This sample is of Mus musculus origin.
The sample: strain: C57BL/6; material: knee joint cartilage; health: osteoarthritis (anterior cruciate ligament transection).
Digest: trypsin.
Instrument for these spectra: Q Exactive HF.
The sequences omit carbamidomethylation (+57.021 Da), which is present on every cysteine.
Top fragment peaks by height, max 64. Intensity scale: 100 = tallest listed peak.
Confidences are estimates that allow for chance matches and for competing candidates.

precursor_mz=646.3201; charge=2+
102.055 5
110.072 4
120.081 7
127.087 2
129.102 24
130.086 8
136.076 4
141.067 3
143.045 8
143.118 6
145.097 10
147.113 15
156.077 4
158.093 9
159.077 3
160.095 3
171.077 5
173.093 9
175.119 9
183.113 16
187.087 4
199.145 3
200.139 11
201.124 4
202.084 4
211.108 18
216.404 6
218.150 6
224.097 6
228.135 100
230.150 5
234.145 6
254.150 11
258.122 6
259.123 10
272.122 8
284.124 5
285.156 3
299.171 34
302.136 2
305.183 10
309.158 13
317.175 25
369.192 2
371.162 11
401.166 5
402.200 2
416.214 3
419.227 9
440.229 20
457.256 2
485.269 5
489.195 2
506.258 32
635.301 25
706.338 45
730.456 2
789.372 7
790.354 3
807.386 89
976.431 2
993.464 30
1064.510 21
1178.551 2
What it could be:
1. INAWTAQ(+0.98)SNSAK [99%]
Mods: deamidation on Q7
Calculated monoisotopic mass: 1290.6204 Da
Share of listed intensity explained: 69%
Backbone bonds with an ion: 11 of 11
From protein: Lactadherin (Mfge8, P21956)
Residues: 353-364
Precursor neutral mass: 1290.626 Da
Order not fixed by the main ion series: none
Explained peaks:
102.055 5 n/a
110.072 4 n/a
120.081 7 n/a
127.087 2 n/a
129.102 24 y1-H2O+
130.086 8 y1-NH3+
136.076 4 n/a
141.067 3 int(SA-H2O)
143.045 8 n/a
143.118 6 n/a
145.097 10 int(TA-CO)
147.113 15 y1+
156.077 4 n/a
158.093 9 n/a
159.077 3 int(SA)
160.095 3 n/a
171.077 5 n/a
173.093 9 int(TA)
175.119 9 n/a
183.113 16 n/a
187.087 4 n/a
199.145 3 n/a
200.139 11 a2+
201.124 4 y2-NH3+
202.084 4 int(SN)
211.108 18 b2-NH3+
216.404 6 n/a
218.150 6 y2+
224.097 6 n/a
228.135 100 b2+
230.150 5 n/a
234.145 6 n/a
254.150 11 n/a
258.122 6 int(AW)
259.123 10 n/a
272.122 8 n/a
284.124 5 int(TAQ(+0.98)-H2O)
285.156 3 n/a
299.171 34 b3+
302.136 2 int(TAQ(+0.98))
305.183 10 y3+
309.158 13 n/a
317.175 25 n/a
369.192 2 n/a
371.162 11 n/a
401.166 5 n/a
402.200 2 y4-NH3+
416.214 3 n/a
419.227 9 y4+
440.229 20 n/a
457.256 2 n/a
485.269 5 n/a
489.195 2 n/a
506.258 32 y5+
635.301 25 y6+
706.338 45 y7+
730.456 2 n/a
789.372 7 y8-H2O+
790.354 3 y8-NH3+
807.386 89 y8+
976.431 2 y9-NH3+
993.464 30 y9+
1064.510 21 y10+
1178.551 2 y11+